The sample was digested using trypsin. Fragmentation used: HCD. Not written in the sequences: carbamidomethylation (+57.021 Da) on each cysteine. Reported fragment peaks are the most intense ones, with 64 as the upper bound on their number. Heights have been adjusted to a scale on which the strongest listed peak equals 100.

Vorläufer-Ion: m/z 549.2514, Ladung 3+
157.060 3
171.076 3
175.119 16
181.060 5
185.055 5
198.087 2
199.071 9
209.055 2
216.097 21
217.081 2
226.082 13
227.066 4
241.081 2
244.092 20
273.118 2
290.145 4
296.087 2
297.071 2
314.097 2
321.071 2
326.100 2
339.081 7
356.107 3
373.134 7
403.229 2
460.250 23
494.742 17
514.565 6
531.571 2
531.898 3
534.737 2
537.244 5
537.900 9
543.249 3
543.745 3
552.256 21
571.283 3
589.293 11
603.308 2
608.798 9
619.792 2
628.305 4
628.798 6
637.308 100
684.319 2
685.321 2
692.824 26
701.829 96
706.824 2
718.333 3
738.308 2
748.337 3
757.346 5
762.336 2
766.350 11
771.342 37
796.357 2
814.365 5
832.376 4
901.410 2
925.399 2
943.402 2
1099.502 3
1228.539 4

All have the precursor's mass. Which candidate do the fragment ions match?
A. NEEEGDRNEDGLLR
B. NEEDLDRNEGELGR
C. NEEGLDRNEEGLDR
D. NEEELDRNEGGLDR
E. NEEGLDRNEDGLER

It's C: NEEGLDRNEEGLDR. b and y ions matched: 6 for A, 6 for B, 16 for C, 9 for D and 14 for E.

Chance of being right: 0.99
Assigned peaks: y1 (175.119), y2 (290.145), y3 (403.229), y4 (460.250), y5 (589.293), y6 (718.333), y7 (832.376), y8^2+ (494.742), y9^2+ (552.256), y10^2+ (608.798), y11^2+ (637.308), y12^2+ (701.829), y13^2+ (766.350), b2 (244.092), b3 (373.134), b7 (814.365), y2-NH3 (273.118), y5-H2O (571.283), y9-NH3^2+ (543.745), y11-H2O^2+ (628.305), y11-NH3^2+ (628.798), y12-H2O^2+ (692.824), y13-H2O^2+ (757.346), b2-H2O (226.082), b2-NH3 (227.066), b3-NH3 (356.107), b7-H2O (796.357), a2 (216.097)